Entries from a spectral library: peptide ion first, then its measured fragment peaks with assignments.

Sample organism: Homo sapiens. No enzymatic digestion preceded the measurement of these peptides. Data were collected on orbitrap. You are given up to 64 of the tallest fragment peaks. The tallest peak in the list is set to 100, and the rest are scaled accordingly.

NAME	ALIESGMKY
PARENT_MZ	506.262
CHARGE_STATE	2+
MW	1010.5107
                  M/Z    relative abundance            Annotation
              110.071                    10
              120.081                    55
              127.087                     7
              129.102                   100
              130.086                     4
              132.102                     6
              133.032                     4
              136.076                    34            immonium Y
              143.118                    20
              149.074                     4
              150.059                     9
              157.133                    60                    a2
              159.113                     9
              165.055                    23
              182.081                    31                    y1
              183.113                    15
              185.128                    27                    b2
              191.118                     5
              199.180                     8
              200.103                     4
              200.140                     6
              201.087                     4
              203.080                    11
              215.139                    10
              227.030                     4
              243.134                     9
              246.181                     4
              256.075                     5
              260.143                    11
              274.104                    13               int ESG
              281.150                     4
              293.150                     6                y2-NH3
              310.176                    24                    y2
              311.135                     6
              320.073                     6
              329.146                     4
              341.218                     4
              367.139                     4
              377.094                     5
              387.187                     5              int IESG
              425.215                     4
              441.216                     5                    y3
              448.167                     6
              493.251                     5
              498.238                     5                    y4
              521.246                     6
              522.229                     7
              585.270                    16                    y5
              600.327                     4
              622.268                    12
              652.339                     4
              661.003                     4
              693.306                     7
              696.302                    13                y6-H2O
              701.375                     5
              702.379                    31
              702.432                     4
              714.313                    19                    y6
              729.371                    18
              730.372                    55
              752.431                     8
              763.381                     6
              801.451                     8
              827.395                    11                    y7
Estimated probability: 99%

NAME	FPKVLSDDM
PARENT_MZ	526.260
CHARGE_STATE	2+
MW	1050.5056
                  M/Z    relative abundance            Annotation
              110.071                     5
              115.087                     3
              120.081                   100            immonium F
              129.102                    27
              133.032                    19
              136.076                    17
              150.058                    50                    y1
              159.092                     3
              165.055                     4
              166.086                     3
              171.076                     4
              171.113                     4
              182.081                     8
              183.149                     3
              184.073                     3
              185.056                     3            int SD-H2O
              185.165                     4
              193.097                     3
              201.123                     3                int LS
              203.066                     6                int SD
              203.081                     3
              205.064                     4
              217.082                     3
              217.134                    12                    a2
              219.080                     5
              223.108                    18
              226.155                    31                int PK
              228.171                     3                int KV
              230.048                     3
              231.062                     4                int DD
              239.103                     5
              245.129                     8                    b2
              247.075                     4                y2-H2O
              265.086                    17                    y2
              307.214                     5
              318.093                     5               int SDD
              320.687                     4
              325.223                    16               int PKV
              341.255                     3               int KVL
              355.213                     5                b3-H2O
              369.249                     5
              373.223                     9                    b3
              378.201                     6
              410.313                     3
              431.178                     5              int LSDD
              436.292                     3
              438.308                     7              int PKVL
              444.297                     3                    a4
              454.281                     4                b4-H2O
              472.292                    18                    b4
              520.287                     9
              585.379                     8                    b5
              601.370                    13
              640.366                     5            int PKVLSD
              658.340                     6
              672.407                     3                    b6
              714.394                     6
              737.385                     3
              755.393                    15
              785.466                     3
              787.434                     4                    b7
              807.391                     4                    y7
              902.462                     6                    b8
              904.445                     4                    y8
Estimated probability: 99%

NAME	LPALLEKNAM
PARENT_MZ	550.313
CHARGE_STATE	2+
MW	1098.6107
                  M/Z    relative abundance            Annotation
              110.071                    61
              120.081                   100
              129.102                    52
              133.086                    13
              136.076                    32
              139.075                     7
              141.102                    25
              150.058                     8                    y1
              166.086                    47
              169.097                    35
              173.129                     7
              175.119                    11
              182.081                     8
              183.149                    39                    a2
              184.073                     8
              185.092                     6
              195.087                     6
              197.129                     8
              202.180                    12
              203.081                    18
              211.144                    27                    b2
              227.033                     7
              235.119                    12
              240.134                     9
              243.134                     8
              258.145                     7
              276.135                     7
              277.118                     7
              281.113                     9
              282.181                    31                    b3
              304.145                    12
              340.183                     9
              371.167                     8
              395.266                     8                    b4
              411.193                    15
              425.215                    11
              463.234                    14                    y4
              493.769                     7                  y9++
              496.214                    10
              510.231                     9
              524.311                    10
              592.275                     7                    y5
              607.284                    12
              611.241                     7
              635.326                     7
              661.295                     7
              669.391                    11
              688.403                    18
              705.361                    13                    y6
              724.325                     7
              734.366                    24
              740.431                     7
              776.323                     9
              777.267                     7
              777.409                     8
              818.447                    13                    y7
              821.379                    11
              822.437                     8
              857.437                     9
              872.452                     7                y8-NH3
              889.407                     9
              962.545                    43
              971.001                     7
              995.544                     7
Estimated probability: 99%

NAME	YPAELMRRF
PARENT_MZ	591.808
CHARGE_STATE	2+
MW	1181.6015
                  M/Z    relative abundance            Annotation
              110.071                    16
              119.049                     4
              120.081                    29            immonium F
              129.102                    20
              133.086                    11
              136.076                   100            immonium Y
              141.102                     4
              159.092                     2
              165.102                     5
              166.086                     8                    y1
              169.097                     3
              182.081                     3
              183.149                     4
              184.073                     4
              185.165                     2
              209.140                     4
              211.144                     3
              226.155                     7
              231.124                    13
              233.129                     3                    a2
              235.144                     4
              237.135                     8
              249.160                     3
              261.124                     2                    b2
              276.134                     2
              279.170                     2
              293.113                     3
              299.139                    21
              327.134                     2
              341.182                     2
              345.203                    10
              350.219                     3
              363.215                     3
              393.225                     4
              424.284                     3
              434.287                     4
              442.161                     2
              460.230                     5
              462.282                     9
              515.297                     3
              547.371                     4
              575.367                     6
              577.309                     6
              623.293                     4
              690.393                     2
              705.385                     3                y5-NH3
              715.393                     2
              722.411                     2                    y5
              740.373                     5
              740.444                     4
              786.357                    19
              804.367                     2
              834.429                     7                y6-NH3
              855.464                     5
              872.478                    15
              875.440                     4
              903.435                     5
              905.467                    12                y7-NH3
             1002.519                    16                y8-NH3
             1019.544                    23                    y8
             1026.507                     3
             1035.540                    27
             1165.583                     6
             1182.608                    43                     p
Estimated probability: 99%